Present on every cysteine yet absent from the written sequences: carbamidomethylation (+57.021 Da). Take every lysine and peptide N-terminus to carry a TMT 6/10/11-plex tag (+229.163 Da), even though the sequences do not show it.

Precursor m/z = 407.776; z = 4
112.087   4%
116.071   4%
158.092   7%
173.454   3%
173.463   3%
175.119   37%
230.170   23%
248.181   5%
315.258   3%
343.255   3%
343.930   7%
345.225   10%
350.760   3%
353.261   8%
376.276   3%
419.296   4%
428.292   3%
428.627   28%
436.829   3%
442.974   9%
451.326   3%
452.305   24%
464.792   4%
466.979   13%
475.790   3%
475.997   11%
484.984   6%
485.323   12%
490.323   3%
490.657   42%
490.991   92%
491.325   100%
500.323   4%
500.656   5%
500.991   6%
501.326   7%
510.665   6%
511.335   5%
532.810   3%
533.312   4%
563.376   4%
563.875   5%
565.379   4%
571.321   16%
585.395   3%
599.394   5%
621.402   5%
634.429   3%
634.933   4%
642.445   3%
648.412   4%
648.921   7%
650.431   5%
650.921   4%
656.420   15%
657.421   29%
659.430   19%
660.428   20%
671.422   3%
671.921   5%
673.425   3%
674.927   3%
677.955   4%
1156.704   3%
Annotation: 175.12 [y(1)+ +R], 345.23 [y(3)+ +AV], 571.32 [y(5)+ +PE], 464.79 [y(6)++ +K], 343.26 [b(1)+ +L], 350.76 [b(2)++ +K], 353.26 [b(3)+++ +K], 428.63 [b(5)+++ +PE], 677.96 [b(6)++ +A], 452.31 [b(6)+++], 158.09 [y(1)-NH3+], 315.26 [a(1)+], 112.09 [immonium R-NH3], 230.17 [cleaved tag]
Candidates:
- LKKPEAVR	99%
PTMs: only the fixed ones
Monoisotopic mass: 1627.0753 Da
Share of listed intensity explained: 25%
Cleavages seen: 6 of 7
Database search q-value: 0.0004
Source protein: Protein SGT1 homolog (SUGT1, Q9Y2Z0)
Protein's organism: Homo sapiens
Measured neutral mass: 1627.075 Da

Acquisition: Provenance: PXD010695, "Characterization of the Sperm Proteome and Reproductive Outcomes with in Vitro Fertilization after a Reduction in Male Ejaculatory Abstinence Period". Sample from Homo sapiens. The protein sample was treated with trypsin for digestion. Spectra were acquired by HCD fragmentation; the instrument was Orbitrap Fusion.